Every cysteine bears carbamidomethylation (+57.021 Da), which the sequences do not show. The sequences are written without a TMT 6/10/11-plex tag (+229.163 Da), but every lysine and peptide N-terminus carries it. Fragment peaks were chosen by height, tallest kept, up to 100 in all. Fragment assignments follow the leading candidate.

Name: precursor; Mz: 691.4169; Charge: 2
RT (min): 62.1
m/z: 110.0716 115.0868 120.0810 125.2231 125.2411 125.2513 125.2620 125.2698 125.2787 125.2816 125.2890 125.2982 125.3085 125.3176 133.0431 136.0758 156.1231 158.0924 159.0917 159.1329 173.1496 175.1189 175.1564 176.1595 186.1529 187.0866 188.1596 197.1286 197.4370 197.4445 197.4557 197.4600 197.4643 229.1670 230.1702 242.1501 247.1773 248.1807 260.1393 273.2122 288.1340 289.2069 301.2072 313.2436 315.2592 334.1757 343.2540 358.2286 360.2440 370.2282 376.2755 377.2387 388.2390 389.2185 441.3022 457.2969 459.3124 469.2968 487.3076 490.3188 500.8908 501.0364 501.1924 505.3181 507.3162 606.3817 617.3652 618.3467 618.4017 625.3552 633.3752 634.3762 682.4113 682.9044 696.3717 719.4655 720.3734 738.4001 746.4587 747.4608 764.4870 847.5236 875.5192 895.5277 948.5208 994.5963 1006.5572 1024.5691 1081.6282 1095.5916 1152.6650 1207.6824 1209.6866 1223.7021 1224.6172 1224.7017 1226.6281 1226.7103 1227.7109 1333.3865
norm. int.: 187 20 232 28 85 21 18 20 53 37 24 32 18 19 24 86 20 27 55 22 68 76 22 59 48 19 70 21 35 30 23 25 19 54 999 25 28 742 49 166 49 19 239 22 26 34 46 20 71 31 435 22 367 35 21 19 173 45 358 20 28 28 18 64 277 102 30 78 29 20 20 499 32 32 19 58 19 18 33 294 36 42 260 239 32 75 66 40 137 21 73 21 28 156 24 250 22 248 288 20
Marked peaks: 376.28 -> y1 +K | 507.32 -> y2 +M | 895.53 -> y5 +FIQ | 994.60 -> y6 +V | 1081.63 -> y7 +S | 301.21 -> b1 +A | 388.24 -> b2 +S | 487.31 -> b3 +V | 634.38 -> b4 +F | 747.46 -> b5 +I | 875.52 -> b6 +Q | 1006.56 -> b7 +M | 617.37 -> y3-H2O | 618.35 -> y3-NH3 | 370.23 -> b2-H2O | 469.30 -> b3-H2O | 273.21 -> a1 | 360.24 -> a2 | 459.31 -> a3 | 606.38 -> a4 | 719.47 -> a5 | 847.52 -> a6 | 682.41 -> prec-H2O 2+ | 682.90 -> prec-NH3 2+ | 242.15 -> int. IQ | 334.18 -> int. SVF | 389.22 -> int. FIQ | 120.08 -> imm(F) | 230.17 -> tag ion
Sequences that fit: {"ASVFIQMK": "99%"}
PTMs: only the fixed ones
Calculated monoisotopic mass: 1380.8205 Da
Error: -0.9 ppm
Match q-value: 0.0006
Measured neutral mass: 1380.819 Da

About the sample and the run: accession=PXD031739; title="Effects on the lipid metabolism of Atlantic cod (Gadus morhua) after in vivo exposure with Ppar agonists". The sample material stems from Gadus morhua. Sample conditions: material: liver. Enzyme used for proteolysis: trypsin. Mass spectrometer: Q Exactive. Fragmentation method: HCD.